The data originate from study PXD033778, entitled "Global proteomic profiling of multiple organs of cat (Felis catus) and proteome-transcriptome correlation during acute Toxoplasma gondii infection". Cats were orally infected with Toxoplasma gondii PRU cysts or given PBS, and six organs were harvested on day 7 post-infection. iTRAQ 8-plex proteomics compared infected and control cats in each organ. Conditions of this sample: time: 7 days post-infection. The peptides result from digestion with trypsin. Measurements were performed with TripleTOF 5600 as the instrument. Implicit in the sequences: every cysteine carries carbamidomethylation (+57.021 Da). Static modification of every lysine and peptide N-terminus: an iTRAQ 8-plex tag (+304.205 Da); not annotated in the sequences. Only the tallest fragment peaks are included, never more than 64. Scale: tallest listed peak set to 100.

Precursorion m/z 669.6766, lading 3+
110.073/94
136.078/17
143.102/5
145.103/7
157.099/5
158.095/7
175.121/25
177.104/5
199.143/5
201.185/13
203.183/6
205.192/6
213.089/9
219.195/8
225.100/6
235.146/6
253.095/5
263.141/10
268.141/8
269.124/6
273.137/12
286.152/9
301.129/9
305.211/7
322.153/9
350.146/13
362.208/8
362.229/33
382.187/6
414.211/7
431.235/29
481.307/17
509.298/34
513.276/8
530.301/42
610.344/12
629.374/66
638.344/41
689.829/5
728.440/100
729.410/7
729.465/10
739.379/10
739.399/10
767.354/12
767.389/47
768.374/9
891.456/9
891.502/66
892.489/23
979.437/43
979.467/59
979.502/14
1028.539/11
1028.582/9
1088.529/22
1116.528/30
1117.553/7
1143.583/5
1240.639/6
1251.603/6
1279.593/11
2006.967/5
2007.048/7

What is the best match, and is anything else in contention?
GFEEPDHYVVVGAQR
Confidence: 99%
Also possible: nothing close

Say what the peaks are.
110.073 immonium H, 136.078 immonium Y, 157.099 internal VG, 158.095 y1-NH3, 175.121 y1, 199.143 internal VV, 213.089 internal PD, 235.146 internal YV-CO, 253.095 internal DH, 263.141 internal YV, 273.137 internal HY-CO, 286.152 y2-NH3, 301.129 internal HY, 305.211 whole tag, 350.146 internal PDH, 362.208 internal YVV, 362.229 b1, 414.211 y4-NH3, 431.235 y4, 481.307 a2, 509.298 b2, 513.276 y5-NH3, 530.301 y5, 610.344 a3, 629.374 y6, 638.344 b3, 689.829 b9^2+, 728.440 y7, 739.379 b10^2+, 767.389 b4, 891.502 y8, 979.467 b6, 1028.582 y9, 1088.529 a7, 1116.528 b7, 1143.583 y10, 1240.639 y11, 1279.593 b8

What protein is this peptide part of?
Transferrin receptor protein 1 (TFRC, Q9MYZ3), residues 404 to 418 (not unique: other genes encoding it, 1).

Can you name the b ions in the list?
b1, b2, b3, b4, b6, b7, b8, b9 and b10.